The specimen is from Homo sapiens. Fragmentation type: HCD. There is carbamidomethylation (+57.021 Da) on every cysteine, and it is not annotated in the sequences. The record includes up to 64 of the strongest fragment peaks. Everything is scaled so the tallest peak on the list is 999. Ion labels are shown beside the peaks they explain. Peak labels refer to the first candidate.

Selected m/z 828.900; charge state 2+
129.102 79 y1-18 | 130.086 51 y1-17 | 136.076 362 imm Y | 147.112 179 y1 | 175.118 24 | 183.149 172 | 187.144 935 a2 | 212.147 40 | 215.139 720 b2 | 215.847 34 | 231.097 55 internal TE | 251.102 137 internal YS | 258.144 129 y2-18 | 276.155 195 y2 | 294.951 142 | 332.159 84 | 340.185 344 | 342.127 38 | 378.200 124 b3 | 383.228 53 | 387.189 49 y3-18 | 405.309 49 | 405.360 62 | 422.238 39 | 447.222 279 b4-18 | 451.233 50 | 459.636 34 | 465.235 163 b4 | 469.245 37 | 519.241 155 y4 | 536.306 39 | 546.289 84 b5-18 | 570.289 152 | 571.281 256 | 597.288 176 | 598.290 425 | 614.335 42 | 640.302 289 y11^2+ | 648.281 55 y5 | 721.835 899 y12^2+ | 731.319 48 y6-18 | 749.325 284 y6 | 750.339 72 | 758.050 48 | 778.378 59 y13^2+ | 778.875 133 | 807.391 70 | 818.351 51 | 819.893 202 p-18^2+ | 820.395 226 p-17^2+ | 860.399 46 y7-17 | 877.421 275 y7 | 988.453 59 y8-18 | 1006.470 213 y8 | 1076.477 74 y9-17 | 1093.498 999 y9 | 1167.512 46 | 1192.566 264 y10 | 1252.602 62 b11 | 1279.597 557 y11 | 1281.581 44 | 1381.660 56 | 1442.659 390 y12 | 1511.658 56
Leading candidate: TLYSVSEKTENEEK, 99%
Share of listed intensity explained: 75%
Bond coverage: 13 of 13
Neutral mass: 1655.785 Da